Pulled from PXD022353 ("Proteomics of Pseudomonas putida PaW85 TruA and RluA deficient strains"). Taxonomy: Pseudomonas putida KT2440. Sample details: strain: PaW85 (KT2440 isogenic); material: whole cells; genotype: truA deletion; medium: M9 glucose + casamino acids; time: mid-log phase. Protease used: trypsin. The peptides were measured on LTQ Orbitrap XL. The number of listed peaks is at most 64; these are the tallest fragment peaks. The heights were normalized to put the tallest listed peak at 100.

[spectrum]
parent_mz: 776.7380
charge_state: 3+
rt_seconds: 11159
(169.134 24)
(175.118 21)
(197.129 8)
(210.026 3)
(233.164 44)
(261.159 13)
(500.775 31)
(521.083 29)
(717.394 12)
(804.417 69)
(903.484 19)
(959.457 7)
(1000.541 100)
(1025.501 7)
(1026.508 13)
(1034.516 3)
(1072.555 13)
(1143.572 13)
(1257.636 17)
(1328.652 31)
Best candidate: FIEVFDHALANAPVSTEQALR (99%)
PTMs: none; Error: +0.5 ppm; Matched intensity: 91%; Cleavages seen: 10 of 20; Organism: Pseudomonas putida; Residues the ladder does not order: F1-I2, E3-A8, T16-L20
Fragment matches: 169.134: PV-CO internal; 175.118: y1; 197.129: PV internal; 233.164: a2; 261.159: b2; 500.775: y9^2; 717.394: y6; 804.417: y7; 903.484: y8; 959.457: b8; 1000.541: y9; 1025.501: y19-H2O^2; 1034.516: y19^2; 1072.555: b9; 1143.572: b10; 1257.636: b11; 1328.652: b12